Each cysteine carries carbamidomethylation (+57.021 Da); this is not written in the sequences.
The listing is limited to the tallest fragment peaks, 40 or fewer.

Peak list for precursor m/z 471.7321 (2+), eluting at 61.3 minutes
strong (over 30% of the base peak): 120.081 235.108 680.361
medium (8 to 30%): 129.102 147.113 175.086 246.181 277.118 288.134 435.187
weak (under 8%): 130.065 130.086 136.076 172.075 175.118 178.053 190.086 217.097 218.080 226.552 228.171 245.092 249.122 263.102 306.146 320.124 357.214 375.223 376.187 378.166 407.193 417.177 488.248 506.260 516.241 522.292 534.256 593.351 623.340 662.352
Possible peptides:
1) DFGTFEVK, 0.99
Theoretical neutral mass: 941.4494 Da | Precursor error: +0.2 ppm | Source protein: HU family DNA-binding protein (CBS1_08035, A0ABX5QTF4) | Protein positions: 46-53 | Termini: one end was not made by the enzyme
Matched peaks: 120.08: imm F, 129.10: y1-H2O+, 130.09: y1-NH3+, 147.11: y1+, 228.17: y2-H2O+, 235.11: a2+, 245.09: b2-H2O+, 246.18: y2+, 249.12: int TF, 263.10: b2+, 277.12: int FE, 288.13: int FGT-H2O, 306.15: int FGT, 320.12: b3+, 357.21: y3-H2O+, 375.22: y3+, 376.19: int FEV, 378.17: int TFE, 435.19: int GTFE, 522.29: y4+, 623.34: y5+, 662.35: y6-H2O+, 680.36: y6+

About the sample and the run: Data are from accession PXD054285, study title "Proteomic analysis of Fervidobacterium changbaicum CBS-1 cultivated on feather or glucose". The sample under study is from Fervidobacterium changbaicum. Conditions of this sample: strain: CBS-1; genome: CP026721. Peptides were generated by digestion with trypsin. Mass spectrometer used: Orbitrap Exploris 480.